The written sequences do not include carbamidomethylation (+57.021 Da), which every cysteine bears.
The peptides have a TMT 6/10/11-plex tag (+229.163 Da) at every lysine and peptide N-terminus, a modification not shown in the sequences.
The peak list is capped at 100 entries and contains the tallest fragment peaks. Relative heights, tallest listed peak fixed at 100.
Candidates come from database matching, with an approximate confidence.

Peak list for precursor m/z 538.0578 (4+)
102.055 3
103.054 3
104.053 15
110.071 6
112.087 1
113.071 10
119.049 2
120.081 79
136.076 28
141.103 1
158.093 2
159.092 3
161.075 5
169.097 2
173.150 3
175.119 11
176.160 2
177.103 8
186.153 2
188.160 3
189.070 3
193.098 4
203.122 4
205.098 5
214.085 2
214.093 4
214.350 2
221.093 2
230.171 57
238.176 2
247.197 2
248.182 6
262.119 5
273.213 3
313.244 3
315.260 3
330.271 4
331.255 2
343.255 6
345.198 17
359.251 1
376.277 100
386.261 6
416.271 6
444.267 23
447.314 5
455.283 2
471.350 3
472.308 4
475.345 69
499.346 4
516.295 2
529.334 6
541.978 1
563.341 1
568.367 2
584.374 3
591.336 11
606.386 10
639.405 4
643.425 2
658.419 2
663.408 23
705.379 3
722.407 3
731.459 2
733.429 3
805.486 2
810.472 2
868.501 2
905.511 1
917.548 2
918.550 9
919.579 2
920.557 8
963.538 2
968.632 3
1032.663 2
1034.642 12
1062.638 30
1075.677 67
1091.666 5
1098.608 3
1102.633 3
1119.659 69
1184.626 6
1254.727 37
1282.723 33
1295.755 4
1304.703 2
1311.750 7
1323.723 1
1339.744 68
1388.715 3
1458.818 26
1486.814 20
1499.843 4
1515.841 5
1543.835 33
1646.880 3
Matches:
- DVFNKGYGFGMVK | 99%
Elemental formula: C92[13C]12H160N19[15N]3O24S
Monoisotopic mass: 2148.2010 Da
Error: +0.5 ppm
Backbone bonds with an ion: 12 of 12
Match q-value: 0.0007
Precursor neutral mass: 2148.202 Da
Peaks accounted for:
  376.277 y1
  475.345 y2
  238.176 y2²⁺
  606.386 y3
  663.408 y4
  810.472 y5
  345.198 b1
  444.267 b2
  591.336 b3
  705.379 b4
  1062.638 b5
  1119.659 b6
  1282.723 b7
  1339.744 b8
  1486.814 b9
  1543.835 b10
  359.251 y1-NH3
  1102.633 b6-NH3
  416.271 a2
  563.341 a3
  1034.642 a5
  1091.666 a6
  1254.727 a7
  1311.750 a8
  1458.818 a9
  1515.841 a10
  161.075 internal-GM-CO
  177.103 internal-GF-CO
  189.070 internal-GM
  193.098 internal-GY-CO
  205.098 internal-GF
  221.093 internal-GY
  262.119 internal-FN
  472.308 internal-NK
  529.334 internal-NKG
  104.053 M immonium
  120.081 F immonium
  136.076 Y immonium
  230.171 intact tag

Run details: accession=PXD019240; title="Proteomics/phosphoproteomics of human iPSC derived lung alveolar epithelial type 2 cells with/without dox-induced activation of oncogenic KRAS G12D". Origin (species): Homo sapiens. Sample details: strain: iPSC line with NKX2-1 GFP and SFTPC tdTomato reporters; material: iPSC-derived alveolar epithelial type 2 cells; genotype: doxycycline-inducible KRAS G12D in AAVS1; extract: whole proteome; tmt mix: doxycycline vs vehicle. Proteolytic enzyme: trypsin. The measurements were made on Q Exactive HF-X. Processing: isotope clusters collapsed and converted to charge 1; other peaks left as measured.